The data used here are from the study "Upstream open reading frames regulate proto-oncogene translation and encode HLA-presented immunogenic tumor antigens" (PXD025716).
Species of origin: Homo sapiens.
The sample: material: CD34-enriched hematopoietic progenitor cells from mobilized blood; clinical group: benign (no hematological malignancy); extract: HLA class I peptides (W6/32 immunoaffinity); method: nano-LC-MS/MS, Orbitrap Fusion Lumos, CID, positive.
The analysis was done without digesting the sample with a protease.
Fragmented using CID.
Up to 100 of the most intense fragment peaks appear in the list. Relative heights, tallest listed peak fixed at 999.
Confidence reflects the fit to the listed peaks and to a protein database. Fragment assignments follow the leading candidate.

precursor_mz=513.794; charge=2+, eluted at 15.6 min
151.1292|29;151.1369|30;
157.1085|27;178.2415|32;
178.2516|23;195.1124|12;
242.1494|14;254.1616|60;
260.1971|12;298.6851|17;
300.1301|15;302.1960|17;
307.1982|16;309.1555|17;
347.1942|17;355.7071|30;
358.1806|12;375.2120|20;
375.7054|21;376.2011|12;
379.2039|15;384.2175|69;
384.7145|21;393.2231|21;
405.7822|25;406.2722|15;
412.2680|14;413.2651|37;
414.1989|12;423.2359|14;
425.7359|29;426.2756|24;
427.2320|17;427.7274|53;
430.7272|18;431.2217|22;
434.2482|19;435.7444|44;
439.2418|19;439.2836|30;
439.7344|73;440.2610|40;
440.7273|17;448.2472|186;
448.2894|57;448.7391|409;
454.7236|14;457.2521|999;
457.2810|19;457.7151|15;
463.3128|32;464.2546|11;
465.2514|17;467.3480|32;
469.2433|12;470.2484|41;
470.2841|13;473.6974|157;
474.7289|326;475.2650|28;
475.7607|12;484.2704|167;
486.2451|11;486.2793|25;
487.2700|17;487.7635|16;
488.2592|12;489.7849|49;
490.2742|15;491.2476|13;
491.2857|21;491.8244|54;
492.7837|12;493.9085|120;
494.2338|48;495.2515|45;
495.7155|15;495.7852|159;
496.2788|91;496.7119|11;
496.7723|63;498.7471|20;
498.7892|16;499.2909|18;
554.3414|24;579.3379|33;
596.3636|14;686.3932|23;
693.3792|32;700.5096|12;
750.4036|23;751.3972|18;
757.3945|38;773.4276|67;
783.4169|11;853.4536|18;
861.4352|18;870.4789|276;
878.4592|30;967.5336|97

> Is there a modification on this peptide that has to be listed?
No, nothing to report.

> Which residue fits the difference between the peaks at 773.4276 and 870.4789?
The gap equals 97.0513 and corresponds to proline (P), which has a residue mass of 97.0528.

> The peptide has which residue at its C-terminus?
L/I, that is, leucine or isoleucine.

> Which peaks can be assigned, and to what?
y4: 431.2217
y6: 686.3932
y7: 773.4276
y8: 870.4789
y8^2: 435.7444
b2: 254.1616
b4: 440.2610
b5: 596.3636
b5^2: 298.6851
b6^2: 355.7071
b7^2: 384.2175
b8^2: 448.2472
y2-18: 242.1494
y4-17: 414.1989
y8-17: 853.4536
y8-17^2: 427.2320
b4-17: 423.2359
b5-17: 579.3379
b6-17: 693.3792
b6-17^2: 347.1942
b7-17: 750.4036
b7-18^2: 375.2120
b7-17^2: 375.7054
b8-17: 878.4592
b8-18^2: 439.2418
b8-17^2: 439.7344
a4: 412.2680
internal-NGQ: 300.1301
internal-SVRN: 457.2521

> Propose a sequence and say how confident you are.
RPSVRNGQL
Certainty: firm, 99%

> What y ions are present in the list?
y4, y6, y7 and y8.

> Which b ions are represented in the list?
b2, b4, b5, b6, b7 and b8.

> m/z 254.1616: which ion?
The peak at m/z 254.1616 is the ion b2, which here means the first 2 residues (RP), charge 1+.

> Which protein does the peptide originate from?
Elongator complex protein 4 (ELP4, Q96EB1), residues 53 to 61.